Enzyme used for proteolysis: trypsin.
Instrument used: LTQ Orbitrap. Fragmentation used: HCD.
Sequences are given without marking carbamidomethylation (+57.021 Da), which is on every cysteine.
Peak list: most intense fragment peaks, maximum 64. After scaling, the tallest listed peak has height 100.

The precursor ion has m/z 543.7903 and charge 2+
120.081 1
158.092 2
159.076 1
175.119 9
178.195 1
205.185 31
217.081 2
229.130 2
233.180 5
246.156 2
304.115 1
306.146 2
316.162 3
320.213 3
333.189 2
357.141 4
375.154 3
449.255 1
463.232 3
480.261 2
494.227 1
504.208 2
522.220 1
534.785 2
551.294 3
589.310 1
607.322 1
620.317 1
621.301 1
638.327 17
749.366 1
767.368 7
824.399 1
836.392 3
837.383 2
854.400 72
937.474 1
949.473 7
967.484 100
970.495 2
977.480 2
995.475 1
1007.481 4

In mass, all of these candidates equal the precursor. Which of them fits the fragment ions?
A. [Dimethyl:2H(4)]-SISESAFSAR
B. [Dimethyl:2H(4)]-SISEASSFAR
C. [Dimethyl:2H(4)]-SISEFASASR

A, [Dimethyl:2H(4)]-SISESAFSAR. Compare the matched b and y ions: 13 for A, 11 for B and 9 for C.

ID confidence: 0.90
Ions assigned: 175.119 = y1 | 246.156 = y2 | 333.189 = y3 | 480.261 = y4 | 551.294 = y5 | 638.327 = y6 | 767.368 = y7 | 854.400 = y8 | 967.484 = y9 | 233.180 = b2 | 320.213 = b3 | 449.255 = b4 | 607.322 = b6 | 158.092 = y1-NH3 | 229.130 = y2-NH3 | 316.162 = y3-NH3 | 463.232 = y4-NH3 | 620.317 = y6-H2O | 621.301 = y6-NH3 | 836.392 = y8-H2O | 949.473 = y9-H2O | 589.310 = b6-H2O | 205.185 = a2 | 534.785 = prec-H2O^2 | 159.076 = int SA | 217.081 = int SE | 304.115 = int SES | 306.146 = int SAF | 375.154 = int SESA | 120.081 = F immonium